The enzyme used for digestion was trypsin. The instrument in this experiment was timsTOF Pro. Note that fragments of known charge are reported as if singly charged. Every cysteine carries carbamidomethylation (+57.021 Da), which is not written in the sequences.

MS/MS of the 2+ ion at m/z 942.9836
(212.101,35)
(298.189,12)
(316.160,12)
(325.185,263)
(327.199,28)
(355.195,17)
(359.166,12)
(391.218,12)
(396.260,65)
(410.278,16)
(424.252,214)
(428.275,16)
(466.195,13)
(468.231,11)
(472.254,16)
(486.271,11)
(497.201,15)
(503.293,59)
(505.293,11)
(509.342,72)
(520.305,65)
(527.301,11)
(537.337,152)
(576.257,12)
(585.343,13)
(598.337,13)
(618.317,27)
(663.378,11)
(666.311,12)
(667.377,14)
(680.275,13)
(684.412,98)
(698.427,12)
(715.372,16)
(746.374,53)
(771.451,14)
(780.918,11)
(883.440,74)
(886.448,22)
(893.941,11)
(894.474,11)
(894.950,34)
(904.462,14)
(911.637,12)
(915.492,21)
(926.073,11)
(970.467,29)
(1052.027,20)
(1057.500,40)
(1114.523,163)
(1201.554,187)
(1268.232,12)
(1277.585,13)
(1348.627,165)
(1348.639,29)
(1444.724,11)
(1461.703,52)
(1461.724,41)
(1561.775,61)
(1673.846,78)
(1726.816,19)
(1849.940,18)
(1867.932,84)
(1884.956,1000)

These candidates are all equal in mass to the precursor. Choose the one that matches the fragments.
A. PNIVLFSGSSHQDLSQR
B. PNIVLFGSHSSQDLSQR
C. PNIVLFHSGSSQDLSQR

A, i.e. PNIVLFSGSSHQDLSQR. How many b and y ions match? 18 for A, 13 for B and 12 for C.

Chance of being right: 99%
Peak labels:
| m/z | ion |
|---|---|
| 503.293 | y(4) |
| 618.317 | y(5) |
| 746.374 | y(6) |
| 883.440 | y(7) |
| 970.467 | y(8) |
| 1057.500 | y(9) |
| 1114.523 | y(10) |
| 1201.554 | y(11) |
| 1348.627 | y(12) |
| 1461.703 | y(13) |
| 1673.846 | y(15) |
| 212.101 | b(2) |
| 325.185 | b(3) |
| 424.252 | b(4) |
| 537.337 | b(5) |
| 684.412 | b(6) |
| 771.451 | b(7) |
| 915.492 | b(9) |
| 486.271 | y(4)-NH3 |
| 666.311 | y(12)-NH3^2 |
| 520.305 | b(5)-NH3 |
| 667.377 | b(6)-NH3 |
| 396.260 | a(4) |
| 509.342 | a(5) |
| 1884.956 | p |
| 327.199 | NIV internal |